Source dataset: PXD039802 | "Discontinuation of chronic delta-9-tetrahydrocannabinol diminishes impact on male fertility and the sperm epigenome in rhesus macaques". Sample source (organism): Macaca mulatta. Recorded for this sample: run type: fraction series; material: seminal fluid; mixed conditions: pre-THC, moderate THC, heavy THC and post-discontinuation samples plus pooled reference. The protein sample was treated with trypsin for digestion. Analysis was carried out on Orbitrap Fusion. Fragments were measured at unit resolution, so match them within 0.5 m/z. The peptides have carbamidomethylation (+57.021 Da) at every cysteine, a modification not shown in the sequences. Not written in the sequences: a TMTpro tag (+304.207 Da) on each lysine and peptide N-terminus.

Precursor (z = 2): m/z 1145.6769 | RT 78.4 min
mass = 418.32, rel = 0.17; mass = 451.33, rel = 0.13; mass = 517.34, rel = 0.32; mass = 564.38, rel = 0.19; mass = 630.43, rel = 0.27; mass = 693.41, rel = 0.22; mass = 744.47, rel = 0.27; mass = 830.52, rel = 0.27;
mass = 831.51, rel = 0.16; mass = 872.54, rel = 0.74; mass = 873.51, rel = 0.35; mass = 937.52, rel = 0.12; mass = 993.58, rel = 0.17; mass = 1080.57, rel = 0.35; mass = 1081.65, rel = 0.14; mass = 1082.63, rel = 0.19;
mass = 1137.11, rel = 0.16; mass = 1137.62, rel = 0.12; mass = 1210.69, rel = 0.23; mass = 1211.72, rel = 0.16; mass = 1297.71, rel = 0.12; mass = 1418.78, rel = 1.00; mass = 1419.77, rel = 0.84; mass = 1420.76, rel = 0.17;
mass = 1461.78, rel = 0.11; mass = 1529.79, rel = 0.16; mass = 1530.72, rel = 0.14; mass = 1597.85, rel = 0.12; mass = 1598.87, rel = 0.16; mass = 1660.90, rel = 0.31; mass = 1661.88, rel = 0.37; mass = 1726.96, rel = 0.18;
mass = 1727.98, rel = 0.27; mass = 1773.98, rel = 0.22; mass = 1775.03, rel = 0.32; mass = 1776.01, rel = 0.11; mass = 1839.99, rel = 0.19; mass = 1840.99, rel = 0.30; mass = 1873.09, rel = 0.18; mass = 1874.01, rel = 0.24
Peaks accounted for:
451.33	y(1) +K
564.38	y(2) +L
693.41	y(3) +E
830.52	y(4) +H
993.58	y(5) +Y
1080.57	y(6) +S
1418.78	y(9) +PLQ
1660.90	y(11) +NQ
1773.98	y(12) +L
1873.09	y(13) +V
937.52	y(13)^2+
418.32	b(1) +L
517.34	b(2) +V
630.43	b(3) +L
744.47	b(4) +N
872.54	b(5) +Q
1082.63	b(7) +PL
1210.69	b(8) +Q
1297.71	b(9) +S
1597.85	b(11) +YH
1726.96	b(12) +E
1839.99	b(13) +L
1529.79	y(10)-NH3
1137.62	p-NH3^2+
831.51	y(4) isotope
873.51	b(5) isotope
1081.65	y(6) isotope
1211.72	b(8) isotope
1419.77	y(9) isotope
1530.72	y(10)-NH3 isotope
1661.88	y(11) isotope
1874.01	y(13) isotope
Proposed sequence: LVLNQPLQSYHELK
ID confidence: 99%
PTMs: only the fixed ones
Calculated mass: 2289.3342 Da
Matched intensity: 84%
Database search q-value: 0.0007
Order not shown by the fragments: P6-L7